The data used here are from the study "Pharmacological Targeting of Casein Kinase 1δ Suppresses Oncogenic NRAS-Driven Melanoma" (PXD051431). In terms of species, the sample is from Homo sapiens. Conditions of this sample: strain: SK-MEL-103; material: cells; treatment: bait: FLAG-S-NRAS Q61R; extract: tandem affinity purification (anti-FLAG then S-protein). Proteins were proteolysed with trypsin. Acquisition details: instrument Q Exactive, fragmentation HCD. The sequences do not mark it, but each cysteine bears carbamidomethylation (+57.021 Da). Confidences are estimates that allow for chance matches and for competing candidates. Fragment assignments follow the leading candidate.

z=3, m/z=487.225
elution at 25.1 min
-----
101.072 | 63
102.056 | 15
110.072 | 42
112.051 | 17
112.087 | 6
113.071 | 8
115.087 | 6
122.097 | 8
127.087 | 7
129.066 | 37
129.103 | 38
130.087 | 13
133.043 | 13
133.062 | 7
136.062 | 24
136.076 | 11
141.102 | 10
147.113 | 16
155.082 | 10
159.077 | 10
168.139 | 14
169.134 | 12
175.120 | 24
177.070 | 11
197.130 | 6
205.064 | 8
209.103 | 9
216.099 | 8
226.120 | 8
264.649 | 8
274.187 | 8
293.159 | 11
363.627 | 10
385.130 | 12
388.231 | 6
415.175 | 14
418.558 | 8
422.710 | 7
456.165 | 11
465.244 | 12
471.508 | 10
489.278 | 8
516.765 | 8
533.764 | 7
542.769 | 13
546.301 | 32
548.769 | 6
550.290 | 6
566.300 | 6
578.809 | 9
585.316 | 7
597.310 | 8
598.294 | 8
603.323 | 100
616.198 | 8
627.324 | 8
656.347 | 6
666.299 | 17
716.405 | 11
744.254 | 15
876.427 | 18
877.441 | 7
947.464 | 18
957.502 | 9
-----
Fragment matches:
y1: 175.120
y2: 274.187
y3: 388.231
y4: 489.278
y5: 546.301
y6: 603.323
y7: 716.405
y8: 876.427
y9: 947.464
y10^2: 542.769
y12^2: 666.299
b2: 129.066
b3: 216.099
b7: 744.254
y5-H2O^2: 264.649
y6-H2O: 585.316
y6-H2O^2: 293.159
y9-H2O^2: 465.244
y10-H2O^2: 533.764
b7-H2O^2: 363.627
a2: 101.072
internal-AS: 159.077
internal-HA: 209.103
internal-SCH: 385.130
internal-ASCH: 456.165
immonium H: 110.072
immonium R-NH3: 112.087
immonium C(cam): 133.043
Proposed peptide: GASCHACIGGTNVR [99%]
Formula: C56H94N22O20S2; Monoisotopic mass: 1458.6456 Da; Share of listed intensity explained: 59%; Bonds covered: 12 of 13; Protein: Eukaryotic initiation factor 4A-I (EIF4A1, P60842); Residues: 128-141; Protein's organism: Homo sapiens; Order not fixed by the main ion series: G1-A2